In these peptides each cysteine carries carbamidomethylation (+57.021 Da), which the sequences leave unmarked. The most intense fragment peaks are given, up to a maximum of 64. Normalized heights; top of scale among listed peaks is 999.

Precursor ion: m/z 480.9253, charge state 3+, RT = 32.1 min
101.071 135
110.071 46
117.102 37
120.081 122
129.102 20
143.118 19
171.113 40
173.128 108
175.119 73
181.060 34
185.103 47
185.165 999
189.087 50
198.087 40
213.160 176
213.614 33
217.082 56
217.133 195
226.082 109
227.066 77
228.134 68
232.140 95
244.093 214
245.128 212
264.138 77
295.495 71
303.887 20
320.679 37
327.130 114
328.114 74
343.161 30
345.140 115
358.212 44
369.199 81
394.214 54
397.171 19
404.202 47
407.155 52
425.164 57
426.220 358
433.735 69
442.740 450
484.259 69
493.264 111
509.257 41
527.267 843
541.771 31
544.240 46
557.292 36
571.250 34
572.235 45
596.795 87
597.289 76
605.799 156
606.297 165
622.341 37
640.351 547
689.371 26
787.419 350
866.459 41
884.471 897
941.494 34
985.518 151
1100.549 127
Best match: LVQDTPFLTGHGR (prob. 99%)
Modified residues: none | Chemical formula: C64H101N19O19 | Calculated mass: 1439.7521 Da | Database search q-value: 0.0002 | From protein: Caspase recruitment domain-containing protein 19 (CARD19, Q96LW7) | Protein positions: 10-22 | Observed mass: 1439.754 Da | Order not shown by the fragments: L1-V2
Assignments: y1 175.119, y2 232.140, y3 369.199, y3++ 185.103, y4 426.220, y4++ 213.614, y5 527.267, y5++ 264.138, y6 640.351, y6++ 320.679, y7 787.419, y7++ 394.214, y8 884.471, y8++ 442.740, y9 985.518, y9++ 493.264, y10 1100.549, b2 213.160, b5 557.292, y5-H2O 509.257, y6-H2O 622.341, y8-H2O 866.459, y8-H2O++ 433.735, y9-H2O++ 484.259, y10-H2O++ 541.771, y11-H2O++ 605.799, y11-NH3++ 606.297, a2 185.165, internal-DT-CO 189.087, internal-DT 217.082, internal-PF-CO 217.133, internal-VQ 228.134, internal-QD 244.093, internal-PF 245.128, internal-QDT-H2O 327.130, internal-VQD 343.161, internal-QDT 345.140, internal-PFL 358.212, immonium Q 101.071, immonium H 110.071, immonium F 120.081

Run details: In terms of species, the sample is from Homo sapiens. Sample conditions: material: right atrium biopsy; clinical group: mitral valve regurgitation; fraction: 1. Proteolytic enzyme: trypsin. Fragmentation by HCD; spectra measured on Q Exactive.